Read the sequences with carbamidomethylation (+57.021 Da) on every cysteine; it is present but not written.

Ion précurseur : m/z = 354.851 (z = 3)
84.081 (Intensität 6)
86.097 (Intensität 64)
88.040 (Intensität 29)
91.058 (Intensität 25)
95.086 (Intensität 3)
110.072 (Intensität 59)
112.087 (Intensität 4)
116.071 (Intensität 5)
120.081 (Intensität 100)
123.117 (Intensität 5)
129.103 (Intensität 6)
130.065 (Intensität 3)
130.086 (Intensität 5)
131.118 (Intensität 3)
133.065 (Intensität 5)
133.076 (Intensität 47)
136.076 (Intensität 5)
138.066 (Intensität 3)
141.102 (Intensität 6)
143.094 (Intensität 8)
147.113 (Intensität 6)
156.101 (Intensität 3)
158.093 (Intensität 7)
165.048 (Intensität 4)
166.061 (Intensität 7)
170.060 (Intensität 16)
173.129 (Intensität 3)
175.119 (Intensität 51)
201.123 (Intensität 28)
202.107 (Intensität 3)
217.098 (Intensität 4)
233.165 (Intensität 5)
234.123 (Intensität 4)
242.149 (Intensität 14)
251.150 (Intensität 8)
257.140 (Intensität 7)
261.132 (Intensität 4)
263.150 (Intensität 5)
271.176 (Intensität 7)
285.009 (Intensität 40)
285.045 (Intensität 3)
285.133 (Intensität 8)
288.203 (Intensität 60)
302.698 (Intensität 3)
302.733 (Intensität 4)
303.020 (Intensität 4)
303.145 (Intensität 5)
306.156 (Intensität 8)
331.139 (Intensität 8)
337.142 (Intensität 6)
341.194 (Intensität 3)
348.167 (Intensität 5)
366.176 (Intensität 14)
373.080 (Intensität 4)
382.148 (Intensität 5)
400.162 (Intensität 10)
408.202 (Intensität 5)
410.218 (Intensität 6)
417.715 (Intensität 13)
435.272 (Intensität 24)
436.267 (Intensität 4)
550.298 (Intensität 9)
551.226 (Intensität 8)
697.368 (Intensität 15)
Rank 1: DIHFDFLR [99%]
Mods: none; Molecular formula: C50H71N13O13; Intensity explained: 61%; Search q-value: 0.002; Organism: Caenorhabditis elegans
Ions assigned:
84.081 (Intensität 6) [none]
86.097 (Intensität 64) [imm L/I]
88.040 (Intensität 29) [a1]
91.058 (Intensität 25) [none]
95.086 (Intensität 3) [none]
110.072 (Intensität 59) [imm H]
112.087 (Intensität 4) [imm R-17]
116.071 (Intensität 5) [none]
120.081 (Intensität 100) [imm F]
123.117 (Intensität 5) [none]
129.103 (Intensität 6) [none]
130.065 (Intensität 3) [none]
130.086 (Intensität 5) [none]
131.118 (Intensität 3) [none]
133.065 (Intensität 5) [none]
133.076 (Intensität 47) [none]
136.076 (Intensität 5) [none]
138.066 (Intensität 3) [none]
141.102 (Intensität 6) [none]
143.094 (Intensität 8) [none]
147.113 (Intensität 6) [none]
156.101 (Intensität 3) [none]
158.093 (Intensität 7) [y1-17]
165.048 (Intensität 4) [none]
166.061 (Intensität 7) [none]
170.060 (Intensität 16) [none]
173.129 (Intensität 3) [none]
175.119 (Intensität 51) [y1]
201.123 (Intensität 28) [a2]
202.107 (Intensität 3) [none]
217.098 (Intensität 4) [none]
233.165 (Intensität 5) [none]
234.123 (Intensität 4) [none]
242.149 (Intensität 14) [none]
251.150 (Intensität 8) [IH internal]
257.140 (Intensität 7) [HF-28 internal]
261.132 (Intensität 4) [none]
263.150 (Intensität 5) [none]
271.176 (Intensität 7) [y2-17]
285.009 (Intensität 40) [none]
285.045 (Intensität 3) [none]
285.133 (Intensität 8) [HF internal]
288.203 (Intensität 60) [y2]
302.698 (Intensität 3) [none]
302.733 (Intensität 4) [none]
303.020 (Intensität 4) [none]
303.145 (Intensität 5) [none]
306.156 (Intensität 8) [none]
331.139 (Intensität 8) [none]
337.142 (Intensität 6) [none]
341.194 (Intensität 3) [none]
348.167 (Intensität 5) [b3-18]
366.176 (Intensität 14) [b3]
373.080 (Intensität 4) [none]
382.148 (Intensität 5) [none]
400.162 (Intensität 10) [HFD internal]
408.202 (Intensität 5) [none]
410.218 (Intensität 6) [none]
417.715 (Intensität 13) [y6^2+]
435.272 (Intensität 24) [y3]
436.267 (Intensität 4) [none]
550.298 (Intensität 9) [y4]
551.226 (Intensität 8) [none]
697.368 (Intensität 15) [y5]

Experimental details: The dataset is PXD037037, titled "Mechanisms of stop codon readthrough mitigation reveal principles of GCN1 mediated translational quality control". Species listed for the study: Caenorhabditis elegans and Homo sapiens. The proteins underwent trypsin digestion. Instrument used: Q Exactive HF. Fragmentation used: HCD.